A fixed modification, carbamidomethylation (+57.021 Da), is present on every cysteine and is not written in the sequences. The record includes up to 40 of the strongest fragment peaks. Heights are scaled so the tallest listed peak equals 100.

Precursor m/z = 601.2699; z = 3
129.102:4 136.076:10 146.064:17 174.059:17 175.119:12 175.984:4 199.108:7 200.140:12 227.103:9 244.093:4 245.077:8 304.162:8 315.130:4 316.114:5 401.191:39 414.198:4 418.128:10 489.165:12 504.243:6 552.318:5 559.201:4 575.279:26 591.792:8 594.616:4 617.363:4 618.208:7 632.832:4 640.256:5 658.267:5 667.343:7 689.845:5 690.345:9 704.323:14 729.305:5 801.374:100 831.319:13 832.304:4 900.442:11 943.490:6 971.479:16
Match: (carb)-MQDAENVAVPEAAEER
Confidence: 90%
Molecular formula: C72H116N22O30S
Intensity explained: 59%
Backbone bonds with an ion: 8 of 15
Species: Homo sapiens
Neutral mass: 1800.788 Da
Peak assignments: y1+ = 175.119, y2+ = 304.162, y4+ = 504.243, y5+ = 575.279, y6+ = 704.323, y7+ = 801.374, y7++ = 401.191, y8+ = 900.442, y9+ = 971.479, int(PE-CO) = 199.108, int(PE) = 227.103, int(QD) = 244.093, int(QDA) = 315.130, int(DAE) = 316.114, int(AENV) = 414.198

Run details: Sample species: Homo sapiens. Enzyme: trypsin. Peptide fragmentation: HCD.